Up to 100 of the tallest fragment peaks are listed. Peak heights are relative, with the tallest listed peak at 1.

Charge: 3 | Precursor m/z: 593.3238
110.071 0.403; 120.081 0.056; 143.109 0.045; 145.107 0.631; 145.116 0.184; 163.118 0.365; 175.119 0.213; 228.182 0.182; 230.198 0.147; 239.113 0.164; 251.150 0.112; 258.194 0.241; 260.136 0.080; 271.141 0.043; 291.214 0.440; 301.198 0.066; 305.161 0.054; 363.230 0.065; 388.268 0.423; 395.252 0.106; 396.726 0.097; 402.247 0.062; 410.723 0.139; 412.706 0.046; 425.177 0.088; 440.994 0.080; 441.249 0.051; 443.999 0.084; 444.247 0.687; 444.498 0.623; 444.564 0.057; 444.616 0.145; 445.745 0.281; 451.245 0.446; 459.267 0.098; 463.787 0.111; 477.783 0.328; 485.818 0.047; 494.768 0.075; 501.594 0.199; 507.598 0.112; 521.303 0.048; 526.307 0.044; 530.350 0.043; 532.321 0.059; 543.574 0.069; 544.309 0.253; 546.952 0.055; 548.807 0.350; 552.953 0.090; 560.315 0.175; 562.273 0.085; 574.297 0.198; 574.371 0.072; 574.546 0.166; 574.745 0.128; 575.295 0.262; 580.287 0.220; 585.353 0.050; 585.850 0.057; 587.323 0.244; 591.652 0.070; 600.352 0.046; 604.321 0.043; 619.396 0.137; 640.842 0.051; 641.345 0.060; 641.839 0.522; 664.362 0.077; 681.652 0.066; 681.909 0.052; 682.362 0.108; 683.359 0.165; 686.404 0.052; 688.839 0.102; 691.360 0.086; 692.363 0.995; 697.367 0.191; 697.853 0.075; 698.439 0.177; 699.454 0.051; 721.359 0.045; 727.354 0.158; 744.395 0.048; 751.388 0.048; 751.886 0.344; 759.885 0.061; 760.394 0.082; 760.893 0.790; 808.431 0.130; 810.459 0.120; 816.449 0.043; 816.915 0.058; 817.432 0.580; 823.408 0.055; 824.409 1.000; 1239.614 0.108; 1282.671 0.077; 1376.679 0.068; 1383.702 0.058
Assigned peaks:
291.214	y1
451.245	y2
580.287	y3
727.354	y4
824.409	y5
412.706	y5 2+
548.807	y6 2+
1282.671	y8
641.839	y8 2+
1383.702	y9
692.363	y9 2+
760.893	y10 2+
507.598	y10 3+
258.194	b1
395.252	b2
682.362	b5
477.783	b6 2+
526.307	b7 2+
664.362	b9 2+
562.273	y3-H2O
604.321	y7-H2O 2+
683.359	y9-H2O 2+
751.886	y10-H2O 2+
230.198	a1
587.323	parent-H2O 3+
239.113	HT internal
402.247	EK[iTRAQ4plex] internal
425.177	HTGE internal
459.267	GEK[iTRAQ4plex] internal
560.315	TGEK[iTRAQ4plex] internal
110.071	imm H
120.081	imm F
Best candidate: [iTRAQ4plex]-IHTGEK[iTRAQ4plex]PFEC[Carbamidomethyl]K[iTRAQ4plex]
Est. probability: 50%
Runners-up: [iTRAQ4plex]-LHTGEK[iTRAQ4plex]PFEC[Carbamidomethyl]K[iTRAQ4plex], probability 50%
These differ only by I and L, which have the same mass.
Neutral mass: 1776.950 Da

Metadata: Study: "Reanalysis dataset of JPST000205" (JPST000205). The sample under study is from Homo sapiens. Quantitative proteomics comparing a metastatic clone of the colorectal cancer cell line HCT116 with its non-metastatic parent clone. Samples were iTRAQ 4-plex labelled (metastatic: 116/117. Experimental condition: strain: HCT116; material: cells; health: colorectal cancer; itraq mix: metastatic clone (116, 117) vs non-metastatic parent clone (114, 115). Digestion protease: trypsin. Recorded on LTQ Orbitrap Velos.